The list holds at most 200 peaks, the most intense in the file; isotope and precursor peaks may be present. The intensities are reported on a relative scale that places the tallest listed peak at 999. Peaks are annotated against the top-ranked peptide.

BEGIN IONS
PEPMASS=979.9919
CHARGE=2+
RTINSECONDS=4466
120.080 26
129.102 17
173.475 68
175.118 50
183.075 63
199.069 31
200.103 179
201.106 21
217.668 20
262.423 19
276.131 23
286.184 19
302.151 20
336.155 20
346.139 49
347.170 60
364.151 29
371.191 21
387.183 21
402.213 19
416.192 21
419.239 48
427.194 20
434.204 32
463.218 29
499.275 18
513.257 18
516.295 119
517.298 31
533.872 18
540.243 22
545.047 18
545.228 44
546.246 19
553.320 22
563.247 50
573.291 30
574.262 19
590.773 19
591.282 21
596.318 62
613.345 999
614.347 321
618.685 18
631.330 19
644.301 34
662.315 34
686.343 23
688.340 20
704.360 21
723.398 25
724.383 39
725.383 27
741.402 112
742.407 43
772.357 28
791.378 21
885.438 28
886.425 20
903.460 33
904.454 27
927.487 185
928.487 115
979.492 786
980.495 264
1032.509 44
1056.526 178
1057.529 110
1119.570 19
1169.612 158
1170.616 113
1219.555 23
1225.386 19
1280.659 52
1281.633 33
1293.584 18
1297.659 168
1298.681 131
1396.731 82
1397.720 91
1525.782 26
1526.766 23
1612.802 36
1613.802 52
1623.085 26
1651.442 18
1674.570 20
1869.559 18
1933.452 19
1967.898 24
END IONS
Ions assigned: [(120.080, "imm F"), (175.118, "y1"), (183.075, "b2-NH3"), (200.103, "b2"), (201.106, "b2 M+1"), (346.139, "internal-FSE-H2O"), (347.170, "b3"), (364.151, "internal-FSE"), (371.191, "internal-QLE"), (402.213, "y3-NH3"), (416.192, "b4-H2O"), (419.239, "y3"), (434.204, "b4"), (463.218, "internal-FSEV"), (499.275, "y4-NH3"), (516.295, "y4"), (517.298, "y4 M+1"), (545.228, "b5-H2O"), (563.247, "b5"), (596.318, "y5-NH3"), (613.345, "y5"), (614.347, "y5 M+1"), (644.301, "b6-H2O"), (662.315, "b6"), (724.383, "y6-NH3"), (725.383, "y6-NH3 M+1"), (741.402, "y6"), (742.407, "y6 M+1"), (772.357, "b7-H2O"), (885.438, "b8-H2O"), (886.425, "b8-NH3"), (903.460, "b8"), (927.487, "y7"), (928.487, "y7 M+1"), (1032.509, "b9"), (1056.526, "y8"), (1057.529, "y8 M+1"), (1169.612, "y9"), (1170.616, "y9 M+1"), (1280.659, "y10-NH3"), (1297.659, "y10"), (1396.731, "y11"), (1525.782, "y12"), (1612.802, "y13"), (1613.802, "y13 M+1")]
Candidates:
1. AQFSEVQLEWQPPPFR: firm, 99%
Chemical formula: C92H131N23O25; Calculated monoisotopic mass: 1957.9686 Da; Explained intensity: 65%; Bonds covered: 13 of 15; Taxon: Mus musculus

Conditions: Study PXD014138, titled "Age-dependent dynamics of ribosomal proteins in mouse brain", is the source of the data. Taxon: Mus musculus. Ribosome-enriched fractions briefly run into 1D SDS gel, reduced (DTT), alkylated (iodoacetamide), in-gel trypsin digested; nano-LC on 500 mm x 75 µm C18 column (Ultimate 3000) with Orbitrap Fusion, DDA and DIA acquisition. Sample conditions: strain: CD-1 IGS. For digestion, trypsin was used. The mass spectrometer was Orbitrap Fusion.